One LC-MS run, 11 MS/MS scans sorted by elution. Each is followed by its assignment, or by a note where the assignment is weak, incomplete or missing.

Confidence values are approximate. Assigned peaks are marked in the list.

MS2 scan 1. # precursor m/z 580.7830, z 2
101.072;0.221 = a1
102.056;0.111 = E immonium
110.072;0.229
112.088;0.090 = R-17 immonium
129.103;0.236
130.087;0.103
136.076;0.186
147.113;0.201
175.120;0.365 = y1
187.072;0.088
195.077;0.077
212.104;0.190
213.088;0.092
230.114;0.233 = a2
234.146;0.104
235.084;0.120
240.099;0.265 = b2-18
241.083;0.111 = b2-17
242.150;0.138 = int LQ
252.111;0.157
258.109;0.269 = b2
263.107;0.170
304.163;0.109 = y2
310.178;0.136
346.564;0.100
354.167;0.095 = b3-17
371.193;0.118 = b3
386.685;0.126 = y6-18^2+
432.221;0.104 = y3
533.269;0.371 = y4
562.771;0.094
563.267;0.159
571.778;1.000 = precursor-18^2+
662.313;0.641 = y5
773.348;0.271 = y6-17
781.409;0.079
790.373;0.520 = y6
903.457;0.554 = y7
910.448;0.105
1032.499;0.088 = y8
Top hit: QELQETQER
Certainty: 99%
Mods: none
Theoretical neutral mass: 1159.5469 Da
Bond coverage: 8 of 8
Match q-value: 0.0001
From protein: Golgin subfamily A member 2 (GOLGA2, Q08379)

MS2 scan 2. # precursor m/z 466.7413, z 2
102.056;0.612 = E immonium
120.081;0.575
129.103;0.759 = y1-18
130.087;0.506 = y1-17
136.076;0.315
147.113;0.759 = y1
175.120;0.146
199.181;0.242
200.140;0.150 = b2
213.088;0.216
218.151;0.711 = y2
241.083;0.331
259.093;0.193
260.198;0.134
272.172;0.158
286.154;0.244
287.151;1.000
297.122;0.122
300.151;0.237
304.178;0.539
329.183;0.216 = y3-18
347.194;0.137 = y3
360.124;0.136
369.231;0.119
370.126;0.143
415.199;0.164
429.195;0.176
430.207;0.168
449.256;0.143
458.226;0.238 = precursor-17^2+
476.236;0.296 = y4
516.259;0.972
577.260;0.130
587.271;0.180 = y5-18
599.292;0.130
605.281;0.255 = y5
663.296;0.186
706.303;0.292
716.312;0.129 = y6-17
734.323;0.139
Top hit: KAQEEEAK
Certainty: 99%
Mods: none
Theoretical neutral mass: 931.4611 Da
Bond coverage: 6 of 7
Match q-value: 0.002
From protein: S phase cyclin A-associated protein in the endoplasmic reticulum (SCAPER, Q9BY12)

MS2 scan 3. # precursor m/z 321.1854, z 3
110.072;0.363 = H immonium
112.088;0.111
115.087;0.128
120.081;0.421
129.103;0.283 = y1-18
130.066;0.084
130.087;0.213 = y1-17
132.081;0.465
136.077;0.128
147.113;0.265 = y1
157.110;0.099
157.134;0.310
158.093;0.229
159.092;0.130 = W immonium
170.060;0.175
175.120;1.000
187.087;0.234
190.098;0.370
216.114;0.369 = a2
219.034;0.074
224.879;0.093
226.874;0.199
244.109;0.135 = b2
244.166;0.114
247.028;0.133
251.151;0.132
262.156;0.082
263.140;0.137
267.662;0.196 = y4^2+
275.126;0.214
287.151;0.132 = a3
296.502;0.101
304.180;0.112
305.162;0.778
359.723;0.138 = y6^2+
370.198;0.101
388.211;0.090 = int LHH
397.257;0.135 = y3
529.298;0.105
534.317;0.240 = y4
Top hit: GWALHHLK
Certainty: 99%
Mods: none
Theoretical neutral mass: 960.5294 Da
Bond coverage: 4 of 7
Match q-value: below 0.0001
From protein: Protein disulfide isomerase CRELD1 (CRELD1, Q96HD1)

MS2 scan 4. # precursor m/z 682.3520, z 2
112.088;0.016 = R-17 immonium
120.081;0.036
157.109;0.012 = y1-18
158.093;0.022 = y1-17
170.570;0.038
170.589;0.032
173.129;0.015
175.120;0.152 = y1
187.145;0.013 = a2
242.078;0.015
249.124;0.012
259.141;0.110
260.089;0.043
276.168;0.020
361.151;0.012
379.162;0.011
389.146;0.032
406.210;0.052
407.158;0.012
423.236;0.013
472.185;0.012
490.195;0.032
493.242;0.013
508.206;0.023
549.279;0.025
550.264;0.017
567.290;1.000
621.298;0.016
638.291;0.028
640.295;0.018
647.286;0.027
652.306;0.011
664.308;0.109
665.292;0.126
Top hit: ITDGTM[+15.9949]LQAIER
Certainty: 60%
Alternatives: other 40%

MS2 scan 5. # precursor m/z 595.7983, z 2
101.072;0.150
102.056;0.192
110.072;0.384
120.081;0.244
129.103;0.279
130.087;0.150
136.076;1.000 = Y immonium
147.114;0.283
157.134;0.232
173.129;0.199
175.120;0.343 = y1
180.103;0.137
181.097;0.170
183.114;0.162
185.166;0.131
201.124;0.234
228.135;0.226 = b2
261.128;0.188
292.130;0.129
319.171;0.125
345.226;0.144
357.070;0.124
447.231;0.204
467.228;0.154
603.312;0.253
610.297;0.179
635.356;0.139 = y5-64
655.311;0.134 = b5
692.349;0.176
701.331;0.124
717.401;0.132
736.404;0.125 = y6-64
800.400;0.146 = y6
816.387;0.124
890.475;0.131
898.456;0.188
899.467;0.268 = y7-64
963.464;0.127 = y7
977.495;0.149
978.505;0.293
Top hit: INYTYM[+15.9949]LTR
Certainty: 99%
Mods: oxidation on M6
Theoretical neutral mass: 1189.5801 Da
Bond coverage: 4 of 8
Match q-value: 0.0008
From protein: NF-kappa-B-repressing factor (NKRF, O15226)
Probably mixed in: LHNQQALSSSIEEGLR, charge 3, m/z 594.65; its peaks: y3 345.226, y5 603.312, b6 692.349, y9 977.495

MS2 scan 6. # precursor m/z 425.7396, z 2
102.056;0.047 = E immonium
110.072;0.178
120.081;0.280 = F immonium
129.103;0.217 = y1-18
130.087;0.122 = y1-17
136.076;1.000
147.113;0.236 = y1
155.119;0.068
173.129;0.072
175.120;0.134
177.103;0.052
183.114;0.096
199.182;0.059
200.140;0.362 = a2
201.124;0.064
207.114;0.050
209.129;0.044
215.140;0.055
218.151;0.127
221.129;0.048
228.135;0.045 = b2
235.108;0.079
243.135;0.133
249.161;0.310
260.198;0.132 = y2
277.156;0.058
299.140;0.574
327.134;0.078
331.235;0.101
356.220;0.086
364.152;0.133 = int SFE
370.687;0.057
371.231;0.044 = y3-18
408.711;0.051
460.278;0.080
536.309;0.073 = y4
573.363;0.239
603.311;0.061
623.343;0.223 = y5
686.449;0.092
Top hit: NLSFEIK
Certainty: 95%
Mods: none
Theoretical neutral mass: 849.4596 Da
Bond coverage: 4 of 6
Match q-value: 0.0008
From protein: Tyrosine-protein phosphatase non-receptor type 12 (PTPN12, Q05209)

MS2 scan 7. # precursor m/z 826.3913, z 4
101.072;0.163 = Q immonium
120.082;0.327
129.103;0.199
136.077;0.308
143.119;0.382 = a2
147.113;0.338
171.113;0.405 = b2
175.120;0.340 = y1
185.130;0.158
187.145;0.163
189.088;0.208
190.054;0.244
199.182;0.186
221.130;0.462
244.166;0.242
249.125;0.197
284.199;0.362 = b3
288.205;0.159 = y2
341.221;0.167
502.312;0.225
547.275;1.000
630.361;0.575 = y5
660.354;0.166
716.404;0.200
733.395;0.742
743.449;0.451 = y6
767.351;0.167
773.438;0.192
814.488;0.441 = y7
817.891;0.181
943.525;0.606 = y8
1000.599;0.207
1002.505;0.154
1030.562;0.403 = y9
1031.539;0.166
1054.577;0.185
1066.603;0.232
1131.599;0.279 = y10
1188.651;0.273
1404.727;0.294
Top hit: AVLASM[+15.9949]DNENM[+15.9949]HTPDIGGQGTTSEAIQDVIR
Certainty: 90%
Mods: oxidation on M6 and oxidation on M11
Theoretical neutral mass: 3301.5191 Da
Bond coverage: 10 of 30
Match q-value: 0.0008
From protein: Isocitrate dehydrogenase [NAD] subunit gamma, mitochondrial (IDH3G, P51553)

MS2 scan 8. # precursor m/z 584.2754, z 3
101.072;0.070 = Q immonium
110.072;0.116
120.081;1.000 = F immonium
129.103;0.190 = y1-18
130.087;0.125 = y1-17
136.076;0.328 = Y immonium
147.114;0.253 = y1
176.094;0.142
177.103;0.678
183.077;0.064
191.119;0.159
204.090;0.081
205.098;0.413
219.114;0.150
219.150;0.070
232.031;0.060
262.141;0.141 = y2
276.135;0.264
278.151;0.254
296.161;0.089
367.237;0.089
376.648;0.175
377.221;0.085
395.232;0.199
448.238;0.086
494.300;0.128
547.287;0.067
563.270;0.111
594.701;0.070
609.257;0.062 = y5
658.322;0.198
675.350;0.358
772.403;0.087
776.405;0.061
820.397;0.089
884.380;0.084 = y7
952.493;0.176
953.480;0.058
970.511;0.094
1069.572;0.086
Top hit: LQDAYYIFQEM[+15.9949]ADK
Certainty: 90%
Mods: oxidation on M11
Theoretical neutral mass: 1749.7920 Da
Bond coverage: 4 of 13
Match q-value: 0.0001
From protein: Coatomer subunit epsilon (COPE, O14579)

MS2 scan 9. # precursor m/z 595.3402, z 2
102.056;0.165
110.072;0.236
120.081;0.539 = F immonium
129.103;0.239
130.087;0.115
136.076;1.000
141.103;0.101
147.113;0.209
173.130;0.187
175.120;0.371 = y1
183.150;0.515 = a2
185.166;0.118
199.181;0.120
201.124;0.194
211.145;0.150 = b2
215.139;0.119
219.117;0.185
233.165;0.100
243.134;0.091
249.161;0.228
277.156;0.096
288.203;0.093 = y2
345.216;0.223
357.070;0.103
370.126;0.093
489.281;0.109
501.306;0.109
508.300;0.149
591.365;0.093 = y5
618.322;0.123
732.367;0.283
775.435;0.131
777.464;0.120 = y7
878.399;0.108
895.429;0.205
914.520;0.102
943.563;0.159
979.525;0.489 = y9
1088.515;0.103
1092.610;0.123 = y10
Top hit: PISDSVGVFLR
Certainty: 80%
Alternatives: other 20%
Probably mixed in: EEEIEFLYNENTVR, charge 3, m/z 595.62; its peaks: y4 489.281, y5 618.322, y6 732.367, y7 895.429

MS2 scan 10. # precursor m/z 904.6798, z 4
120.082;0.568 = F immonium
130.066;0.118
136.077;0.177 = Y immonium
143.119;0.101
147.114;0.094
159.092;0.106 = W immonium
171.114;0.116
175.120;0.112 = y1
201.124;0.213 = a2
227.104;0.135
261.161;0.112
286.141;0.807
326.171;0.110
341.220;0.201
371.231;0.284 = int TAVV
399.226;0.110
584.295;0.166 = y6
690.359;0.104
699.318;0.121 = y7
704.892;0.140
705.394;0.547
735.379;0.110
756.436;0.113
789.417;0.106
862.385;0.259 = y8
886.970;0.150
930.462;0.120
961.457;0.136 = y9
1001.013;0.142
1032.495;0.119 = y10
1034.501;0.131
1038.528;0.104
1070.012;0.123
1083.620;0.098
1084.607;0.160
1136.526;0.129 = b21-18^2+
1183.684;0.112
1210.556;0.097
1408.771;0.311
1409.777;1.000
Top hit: VEM[+15.9949]EDAHTAVVGIPHGLEDWSFFAVYDGHAGSR
Certainty: 60%
Alternatives: other 40%
Probably mixed in: GLDIPEVDLVIQSSPPK, charge 2, m/z 904.00; its peaks: y1 147.114, b2 171.114, b3 286.141, y3 341.220, b4 399.226, y13 1408.771

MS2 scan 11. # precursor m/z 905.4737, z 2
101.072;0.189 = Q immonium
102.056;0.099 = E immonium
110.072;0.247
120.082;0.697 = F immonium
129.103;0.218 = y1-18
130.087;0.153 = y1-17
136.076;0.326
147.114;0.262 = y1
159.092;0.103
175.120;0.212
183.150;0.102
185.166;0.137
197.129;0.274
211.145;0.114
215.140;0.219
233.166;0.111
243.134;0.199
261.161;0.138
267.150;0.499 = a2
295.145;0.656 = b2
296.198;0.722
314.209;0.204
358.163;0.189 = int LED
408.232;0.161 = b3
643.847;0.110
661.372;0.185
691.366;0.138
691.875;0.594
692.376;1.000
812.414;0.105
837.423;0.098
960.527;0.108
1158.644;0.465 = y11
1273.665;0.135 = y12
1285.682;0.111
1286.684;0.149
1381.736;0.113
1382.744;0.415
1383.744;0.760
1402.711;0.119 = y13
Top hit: FFLEDPTGTVQLDLSK
Certainty: 90%
Mods: none
Theoretical neutral mass: 1808.9196 Da
Bond coverage: 5 of 15
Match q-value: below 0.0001
From protein: DNA polymerase epsilon subunit 2 (POLE2, P56282)

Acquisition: Source organism: Homo sapiens. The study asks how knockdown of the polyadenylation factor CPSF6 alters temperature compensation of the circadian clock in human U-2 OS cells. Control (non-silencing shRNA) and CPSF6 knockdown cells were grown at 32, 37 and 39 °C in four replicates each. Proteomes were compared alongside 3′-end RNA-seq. Recorded for this sample: strain: U-2 OS; material: cells. Protease for the digest: trypsin. Spectra were acquired by HCD fragmentation; the instrument was Q Exactive HF.